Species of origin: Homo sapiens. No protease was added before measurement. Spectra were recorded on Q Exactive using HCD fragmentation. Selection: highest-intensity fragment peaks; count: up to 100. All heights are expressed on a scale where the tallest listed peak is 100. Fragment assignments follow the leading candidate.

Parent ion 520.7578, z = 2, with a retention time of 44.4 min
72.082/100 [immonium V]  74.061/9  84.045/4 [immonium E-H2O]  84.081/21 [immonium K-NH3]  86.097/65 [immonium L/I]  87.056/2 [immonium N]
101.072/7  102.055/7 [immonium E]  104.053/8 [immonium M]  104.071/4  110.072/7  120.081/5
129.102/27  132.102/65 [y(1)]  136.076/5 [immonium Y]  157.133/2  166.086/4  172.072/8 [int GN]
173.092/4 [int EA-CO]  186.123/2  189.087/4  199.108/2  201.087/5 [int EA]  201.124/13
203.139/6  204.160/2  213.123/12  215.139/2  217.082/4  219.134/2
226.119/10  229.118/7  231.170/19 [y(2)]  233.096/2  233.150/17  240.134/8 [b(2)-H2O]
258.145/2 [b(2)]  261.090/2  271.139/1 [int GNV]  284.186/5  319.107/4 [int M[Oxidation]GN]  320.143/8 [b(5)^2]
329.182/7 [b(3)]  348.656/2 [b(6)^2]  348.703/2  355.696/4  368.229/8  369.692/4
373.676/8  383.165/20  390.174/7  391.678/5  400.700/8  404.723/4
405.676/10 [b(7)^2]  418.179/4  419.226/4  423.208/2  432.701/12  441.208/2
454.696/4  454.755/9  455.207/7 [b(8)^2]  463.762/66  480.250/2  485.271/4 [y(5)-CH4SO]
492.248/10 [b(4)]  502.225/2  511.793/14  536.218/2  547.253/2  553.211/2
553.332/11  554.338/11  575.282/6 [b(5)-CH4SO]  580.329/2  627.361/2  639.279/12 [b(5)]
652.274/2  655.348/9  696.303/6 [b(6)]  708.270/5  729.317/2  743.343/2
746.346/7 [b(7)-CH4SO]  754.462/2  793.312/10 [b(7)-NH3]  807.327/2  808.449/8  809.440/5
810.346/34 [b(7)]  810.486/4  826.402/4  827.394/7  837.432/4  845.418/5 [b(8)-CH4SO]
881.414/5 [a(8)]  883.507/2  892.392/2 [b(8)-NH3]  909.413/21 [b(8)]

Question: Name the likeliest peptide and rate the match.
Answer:
1) KEAYM[Oxidation]GNVL (99%)

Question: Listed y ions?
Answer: y1 and y2.